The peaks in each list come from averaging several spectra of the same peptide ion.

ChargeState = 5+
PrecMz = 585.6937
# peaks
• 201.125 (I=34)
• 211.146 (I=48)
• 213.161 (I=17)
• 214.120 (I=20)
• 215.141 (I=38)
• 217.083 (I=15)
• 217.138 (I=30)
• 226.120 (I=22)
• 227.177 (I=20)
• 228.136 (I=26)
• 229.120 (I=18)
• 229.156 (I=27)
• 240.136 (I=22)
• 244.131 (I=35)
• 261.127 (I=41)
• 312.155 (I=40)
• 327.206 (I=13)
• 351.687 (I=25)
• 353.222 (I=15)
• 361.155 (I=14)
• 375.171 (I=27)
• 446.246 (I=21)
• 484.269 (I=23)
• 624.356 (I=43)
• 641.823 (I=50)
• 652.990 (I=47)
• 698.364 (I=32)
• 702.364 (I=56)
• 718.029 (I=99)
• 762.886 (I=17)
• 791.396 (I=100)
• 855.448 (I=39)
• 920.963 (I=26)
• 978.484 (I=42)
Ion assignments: [(228.136, "y5 3+"), (484.269, "y7 2+"), (641.823, "y10 2+"), (698.364, "y11 2+"), (762.886, "y12 2+"), (791.396, "y13 2+"), (855.448, "y14 2+"), (920.963, "y15 2+"), (978.484, "y16 2+"), (718.029, "y18 3+"), (261.127, "b2"), (375.171, "b3"), (213.161, "internal-VL"), (214.120, "internal-NV"), (312.155, "internal-PVD"), (327.206, "internal-NVL"), (361.155, "internal-M(+15.99)NV")]
Leading candidate: IM(+15.99)NVLGEPVDMKGEIGEEERWAIHR
Posterior probability: 0.99
Elemental formula: C126H202N36O40S2
Explained intensity: 55%
Bonds covered: 12 of 24
Organism: Escherichia coli
Residues whose order the peaks leave open: I1-M2, V4-E7, P8-V9, G16-E18, E19-R20, W21-R25

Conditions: Species: Escherichia coli. Fragmentation type: HCD.